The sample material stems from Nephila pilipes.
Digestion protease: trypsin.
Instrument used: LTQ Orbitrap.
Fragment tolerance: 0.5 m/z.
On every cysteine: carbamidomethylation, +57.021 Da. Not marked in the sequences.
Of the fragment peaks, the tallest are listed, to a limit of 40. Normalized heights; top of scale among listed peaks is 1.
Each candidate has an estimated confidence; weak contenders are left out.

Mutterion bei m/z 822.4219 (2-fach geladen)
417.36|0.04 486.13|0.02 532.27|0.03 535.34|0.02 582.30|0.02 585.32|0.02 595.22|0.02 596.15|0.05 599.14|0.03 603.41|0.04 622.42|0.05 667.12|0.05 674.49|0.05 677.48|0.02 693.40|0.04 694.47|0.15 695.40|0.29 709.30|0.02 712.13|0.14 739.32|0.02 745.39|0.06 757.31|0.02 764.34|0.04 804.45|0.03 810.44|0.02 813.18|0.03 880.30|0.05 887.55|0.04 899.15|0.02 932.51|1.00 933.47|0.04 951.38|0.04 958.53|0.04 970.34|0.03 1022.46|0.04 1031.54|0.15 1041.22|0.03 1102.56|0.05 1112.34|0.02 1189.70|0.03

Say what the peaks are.
mz,ion
535.34,y5
622.42,y6 +S
693.40,y7 +A
764.34,y8 +A
932.51,y10 +PA
1031.54,y11 +V
1102.56,y12 +A
1189.70,y13 +S
709.30,y16^2 +GGN
712.13,b8
880.30,b10 +PA
951.38,b11 +A
1022.46,b12 +A
694.47,b8-H2O
695.40,b8-NH3

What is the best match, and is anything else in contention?
ILGGNSAVPAAASSDASR (confidence 0.99)